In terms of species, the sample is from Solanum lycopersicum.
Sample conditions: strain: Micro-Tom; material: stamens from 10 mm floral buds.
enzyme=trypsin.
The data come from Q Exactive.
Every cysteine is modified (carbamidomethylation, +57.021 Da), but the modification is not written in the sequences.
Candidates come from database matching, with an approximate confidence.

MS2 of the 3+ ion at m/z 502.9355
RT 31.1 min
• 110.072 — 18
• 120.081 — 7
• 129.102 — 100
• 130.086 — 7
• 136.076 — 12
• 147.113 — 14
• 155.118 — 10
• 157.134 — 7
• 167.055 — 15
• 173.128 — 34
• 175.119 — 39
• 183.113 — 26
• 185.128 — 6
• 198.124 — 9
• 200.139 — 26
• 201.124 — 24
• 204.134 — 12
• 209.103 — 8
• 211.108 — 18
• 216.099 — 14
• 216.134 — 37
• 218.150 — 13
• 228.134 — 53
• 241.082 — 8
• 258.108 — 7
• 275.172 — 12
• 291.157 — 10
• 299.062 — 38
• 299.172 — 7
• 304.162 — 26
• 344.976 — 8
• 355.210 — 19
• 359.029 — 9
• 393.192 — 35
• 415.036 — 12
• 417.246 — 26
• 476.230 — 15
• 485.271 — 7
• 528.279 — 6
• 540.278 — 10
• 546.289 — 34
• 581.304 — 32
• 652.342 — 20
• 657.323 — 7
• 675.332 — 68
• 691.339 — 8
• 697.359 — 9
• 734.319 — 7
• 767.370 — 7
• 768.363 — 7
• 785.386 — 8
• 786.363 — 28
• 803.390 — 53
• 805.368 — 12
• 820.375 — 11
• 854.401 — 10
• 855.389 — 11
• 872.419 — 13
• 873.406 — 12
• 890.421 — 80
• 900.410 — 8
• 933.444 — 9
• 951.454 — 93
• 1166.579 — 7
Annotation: Imm-H = 110.072; y1-H2O = 129.102; y1-NH3 = 130.086; y1 = 147.113; a2 = 200.139; y2-NH3 = 201.124; b2-NH3 = 211.108; y2 = 218.150; b2 = 228.134; y5++ = 291.157; y3 = 355.210; y9++ = 476.230; y10++ = 540.278; y5 = 581.304; y6 = 652.342; y13++ = 697.359; y7 = 767.370; y8 = 854.401; y9-H2O = 933.444; y9 = 951.454; y11 = 1166.579
Leading candidate: LNLSKPSDAPEHAK, 99%
Precursor mass error: +0.6 ppm; Intensity explained: 39%; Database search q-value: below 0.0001; Protein: Alcohol acyl transferase (AAT2, K4BF05); Residues: 209-222; Protein's organism: Solanum lycopersicum
Likely interfering peptide: LSQEEIER [z=2] - y1 = 175.119; y2 = 304.162; y3 = 417.246; y4 = 546.289; y5 = 675.332; y6 = 803.390; y7 = 890.421